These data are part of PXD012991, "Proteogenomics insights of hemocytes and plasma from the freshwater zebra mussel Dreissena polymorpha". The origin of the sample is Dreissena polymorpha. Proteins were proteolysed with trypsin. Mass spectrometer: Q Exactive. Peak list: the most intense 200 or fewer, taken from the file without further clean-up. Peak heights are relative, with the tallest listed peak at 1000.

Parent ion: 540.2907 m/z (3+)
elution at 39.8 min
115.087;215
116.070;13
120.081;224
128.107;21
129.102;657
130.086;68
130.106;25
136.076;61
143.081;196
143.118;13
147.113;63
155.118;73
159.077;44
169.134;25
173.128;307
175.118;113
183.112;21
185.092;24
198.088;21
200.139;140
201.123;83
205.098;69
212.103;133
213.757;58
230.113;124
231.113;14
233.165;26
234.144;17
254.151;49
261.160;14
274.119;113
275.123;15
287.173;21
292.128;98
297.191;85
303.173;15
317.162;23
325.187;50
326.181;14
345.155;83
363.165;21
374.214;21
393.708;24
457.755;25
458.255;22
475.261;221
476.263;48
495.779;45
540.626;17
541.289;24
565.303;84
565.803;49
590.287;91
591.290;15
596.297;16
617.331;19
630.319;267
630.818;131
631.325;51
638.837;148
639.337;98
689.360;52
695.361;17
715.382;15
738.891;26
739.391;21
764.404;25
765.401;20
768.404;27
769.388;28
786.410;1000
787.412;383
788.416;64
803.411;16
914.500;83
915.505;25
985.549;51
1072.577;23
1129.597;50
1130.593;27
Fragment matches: 175.118 -> y1 +R, 303.173 -> y2 +Q, 374.214 -> y3 +A, 475.261 -> y4 +T, 590.287 -> y5 +D, 689.360 -> y6 +V, 786.410 -> y7 +P, 393.708 -> y7++, 914.500 -> y8 +K, 457.755 -> y8++, 985.549 -> y9 +A, 1072.577 -> y10 +S, 1129.597 -> y11 +G, 565.303 -> y11++, 638.837 -> y12++ +F, 738.891 -> y14++ +SI, 143.081 -> b2 +AA, 230.113 -> b3 +S, 768.404 -> y7-H2O, 769.388 -> y7-NH3, 630.319 -> y12-NH3++, 212.103 -> b3-H2O, 325.187 -> b4-H2O, 115.087 -> a2, 159.077 -> int AS, 173.128 -> int SI-CO, 183.112 -> int SI-H2O, 200.139 -> int AK, 201.123 -> int SI, 205.098 -> int FG, 233.165 -> int IF-CO, 261.160 -> int IF, 274.119 -> int FGS-H2O, 287.173 -> int SAK, 292.128 -> int FGS, 297.191 -> int AKP, 363.165 -> int FGSA, 120.081 -> Imm-F, 275.123 -> int FGS-H2O 13C, 458.255 -> y8++ 13C, 476.263 -> y4 13C, 565.803 -> y11++ 13C, 591.290 -> y5 13C, 630.818 -> y12-NH3++ 13C, 631.325 -> y12-NH3++ 13C2, 639.337 -> y12++ 13C, 739.391 -> y14++ 13C, 787.412 -> y7 13C, 788.416 -> y7 13C2, 915.505 -> y8 13C, 1130.593 -> y11 13C
Best match: AASIFGSAKPVDTAQR (0.99)
Precursor error: +1.7 ppm; Explained intensity: 77%; Taxon: Dreissena polymorpha; Neutral mass: 1617.850 Da